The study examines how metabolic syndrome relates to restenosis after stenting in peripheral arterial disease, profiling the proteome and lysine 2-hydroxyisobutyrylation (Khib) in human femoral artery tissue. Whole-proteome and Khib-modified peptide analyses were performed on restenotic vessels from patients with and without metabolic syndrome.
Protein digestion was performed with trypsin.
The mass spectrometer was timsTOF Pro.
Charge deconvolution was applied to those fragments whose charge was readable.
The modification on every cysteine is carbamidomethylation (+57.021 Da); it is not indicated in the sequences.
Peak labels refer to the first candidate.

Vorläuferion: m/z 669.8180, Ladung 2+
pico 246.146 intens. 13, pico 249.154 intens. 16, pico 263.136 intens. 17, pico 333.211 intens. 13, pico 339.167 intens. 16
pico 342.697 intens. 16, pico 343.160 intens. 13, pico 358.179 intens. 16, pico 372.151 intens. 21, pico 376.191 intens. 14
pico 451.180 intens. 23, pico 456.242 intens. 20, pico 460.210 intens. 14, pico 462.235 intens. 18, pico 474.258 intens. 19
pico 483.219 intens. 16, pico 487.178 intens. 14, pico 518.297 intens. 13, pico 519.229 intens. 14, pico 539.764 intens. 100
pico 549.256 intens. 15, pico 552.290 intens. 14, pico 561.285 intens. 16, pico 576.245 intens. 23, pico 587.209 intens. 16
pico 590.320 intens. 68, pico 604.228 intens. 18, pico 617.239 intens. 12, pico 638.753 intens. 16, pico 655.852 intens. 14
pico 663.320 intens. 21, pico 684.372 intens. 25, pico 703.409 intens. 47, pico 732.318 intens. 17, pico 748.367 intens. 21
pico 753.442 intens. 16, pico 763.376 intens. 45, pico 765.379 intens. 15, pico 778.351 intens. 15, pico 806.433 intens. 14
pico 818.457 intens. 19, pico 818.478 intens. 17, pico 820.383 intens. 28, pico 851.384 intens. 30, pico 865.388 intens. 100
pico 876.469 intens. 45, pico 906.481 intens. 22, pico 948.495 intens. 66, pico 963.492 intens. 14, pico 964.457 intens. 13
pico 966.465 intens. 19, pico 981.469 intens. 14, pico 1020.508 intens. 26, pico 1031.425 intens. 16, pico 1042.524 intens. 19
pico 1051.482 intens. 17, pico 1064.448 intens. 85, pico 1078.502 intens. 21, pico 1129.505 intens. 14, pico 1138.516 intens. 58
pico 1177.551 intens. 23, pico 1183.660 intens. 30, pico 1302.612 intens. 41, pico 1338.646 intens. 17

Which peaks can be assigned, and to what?
376.191 y3; 663.320 y5; 778.351 y6; 865.388 y7; 964.457 y8; 1051.482 y9; 1138.516 y10; 474.258 b5; 561.285 b6; 358.179 y3-H2O; 456.242 b5-H2O

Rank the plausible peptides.
SLSSVSDTWNSR, almost certain, 99%

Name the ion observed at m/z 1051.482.
Peak m/z 1051.482 -> y9: the last 9 residues (SVSDTWNSR), charge 1+.